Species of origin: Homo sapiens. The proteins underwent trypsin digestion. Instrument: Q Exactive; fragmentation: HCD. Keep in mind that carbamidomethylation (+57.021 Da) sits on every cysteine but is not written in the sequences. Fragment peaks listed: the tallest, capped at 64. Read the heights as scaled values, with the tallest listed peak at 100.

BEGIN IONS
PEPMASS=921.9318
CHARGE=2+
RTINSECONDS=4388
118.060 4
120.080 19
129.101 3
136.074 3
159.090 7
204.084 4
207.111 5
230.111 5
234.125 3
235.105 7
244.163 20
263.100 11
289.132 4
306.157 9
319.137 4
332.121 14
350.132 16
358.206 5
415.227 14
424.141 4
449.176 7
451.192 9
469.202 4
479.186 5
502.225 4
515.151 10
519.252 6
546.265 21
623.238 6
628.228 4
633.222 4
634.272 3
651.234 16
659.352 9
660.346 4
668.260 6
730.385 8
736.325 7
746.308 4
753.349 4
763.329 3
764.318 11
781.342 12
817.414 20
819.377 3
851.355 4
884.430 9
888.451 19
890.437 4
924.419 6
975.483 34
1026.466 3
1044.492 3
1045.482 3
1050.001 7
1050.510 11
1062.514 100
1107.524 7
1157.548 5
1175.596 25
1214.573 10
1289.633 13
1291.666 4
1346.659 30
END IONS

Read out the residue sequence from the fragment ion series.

Converting the precursor at m/z 921.9318 (2+) to neutral mass gives 1841.849 Da.

Take water plus a proton (19.018) as the start and read the y series from the C-terminus:
y2 244.163: +225.145 = a gap that may be K + P (this step gives no order)
y3 358.206: +114.043 = N
y4 415.227: +57.021 = G
y5 546.265: +131.038 = M
y6 659.352: +113.087 = L/I
y7 730.385: +71.033 = A
y8 817.414: +87.029 = S
y9 888.451: +71.037 = A
y10 975.483: +87.032 = S
y11 1062.514: +87.031 = S
y12 1175.596: +113.082 = L/I
y13 1289.633: +114.037 = N
y14 1346.659: +57.026 = G
Beyond the last y ion, up to the whole peptide (MH+): 496.20 = a gap (residues unknown)

b ladder, read from the N-terminal end, beginning with a proton (1.007):
b2 263.100: +262.093 = a gap that may be D + F, or M + M (this step gives no order)
b3 350.132: +87.032 = S
b? 668.260: +318.128 = a gap (residues unknown)
b? 781.342: +113.082 = L/I

Joining the ladders at b 350.132 and y 1346.659: 147.07 = F

From these steps alone: (262.093 Da)SFGNLSSASALMGN(225.145 Da). Any L could be I.

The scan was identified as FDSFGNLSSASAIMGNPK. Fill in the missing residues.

Gap 262.093 -> FD (262.095)
Gap 225.145 -> PK (225.148)
Total: 1841.862 Da calculated, 1841.849 Da from the precursor.

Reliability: near certain, 99%
Peak labels: 244.163 -> y2 | 358.206 -> y3 | 415.227 -> y4 | 546.265 -> y5 | 659.352 -> y6 | 730.385 -> y7 | 817.414 -> y8 | 888.451 -> y9 | 975.483 -> y10 | 1062.514 -> y11 | 1175.596 -> y12 | 1289.633 -> y13 | 1346.659 -> y14 | 263.100 -> b2 | 350.132 -> b3 | 668.260 -> b6 | 781.342 -> b7 | 129.101 -> y1-H2O | 1045.482 -> y11-NH3 | 332.121 -> b3-H2O | 479.186 -> b4-H2O | 651.234 -> b6-NH3 | 763.329 -> b7-H2O | 764.318 -> b7-NH3 | 851.355 -> b8-NH3 | 235.105 -> a2 | 753.349 -> a7 | 230.111 -> internal ASA | 319.137 -> internal FGN | 120.080 -> imm. F